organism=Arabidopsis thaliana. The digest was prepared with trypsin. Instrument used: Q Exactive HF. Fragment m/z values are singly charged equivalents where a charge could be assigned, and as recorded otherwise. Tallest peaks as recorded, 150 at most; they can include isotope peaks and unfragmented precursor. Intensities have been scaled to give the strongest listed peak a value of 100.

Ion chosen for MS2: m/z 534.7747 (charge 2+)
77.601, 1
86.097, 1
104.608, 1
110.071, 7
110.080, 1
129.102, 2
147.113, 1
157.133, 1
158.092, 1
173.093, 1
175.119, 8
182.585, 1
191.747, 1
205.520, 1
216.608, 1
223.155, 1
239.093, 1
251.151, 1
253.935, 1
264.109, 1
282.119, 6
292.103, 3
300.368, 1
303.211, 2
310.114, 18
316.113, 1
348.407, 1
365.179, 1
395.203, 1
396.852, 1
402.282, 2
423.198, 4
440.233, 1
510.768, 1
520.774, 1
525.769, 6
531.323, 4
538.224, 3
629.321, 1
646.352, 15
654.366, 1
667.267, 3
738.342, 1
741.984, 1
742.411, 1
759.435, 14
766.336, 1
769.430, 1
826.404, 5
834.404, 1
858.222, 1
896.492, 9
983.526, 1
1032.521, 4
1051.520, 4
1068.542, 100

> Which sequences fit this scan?
[Formyl]-GSHLDEVKR [high]

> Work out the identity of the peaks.
1068.542 → parent
310.114 → b3
646.352 → y5
759.435 → y6
896.492 → y7
175.119 → y1
110.071 → imm H
525.769 → parent-H2O++
282.119 → a3
531.323 → y4
423.198 → b4
667.267 → b6
292.103 → b3-H2O
538.224 → b5
402.282 → y3
303.211 → y2
766.336 → b7
395.203 → a4
983.526 → y8
251.151 → internal HL
86.097 → imm L/I
629.321 → y5-NH3
440.233 → y7-NH3++
742.411 → y6-NH3
158.092 → y1-NH3
223.155 → internal HL-CO
738.342 → a7

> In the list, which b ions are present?
b3, b4, b5, b6 and b7.